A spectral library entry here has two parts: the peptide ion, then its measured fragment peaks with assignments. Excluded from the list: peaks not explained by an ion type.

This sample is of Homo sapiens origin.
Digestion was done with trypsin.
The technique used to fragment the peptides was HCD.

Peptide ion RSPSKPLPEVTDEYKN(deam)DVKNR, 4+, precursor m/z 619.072
746.379;100 = y6
136.076;82 = immonium Y
556.320;68 = b5
175.119;67 = y1
102.055;54 = immonium E
516.326;47 = y4
631.356;45 = y5
854.409;45 = y14²⁺
738.465;34 = a7
327.189;28 = b6²⁺
766.455;27 = b7
318.184;27 = b6-H2O²⁺
741.353;26 = y12²⁺
326.171;23 = internal PEV
417.258;21 = y3
729.344;21 = y6-NH3
383.730;19 = b7²⁺
691.830;19 = y11²⁺
654.346;15 = b12²⁺
797.376;10 = y13-NH3²⁺
Certainty: 0.98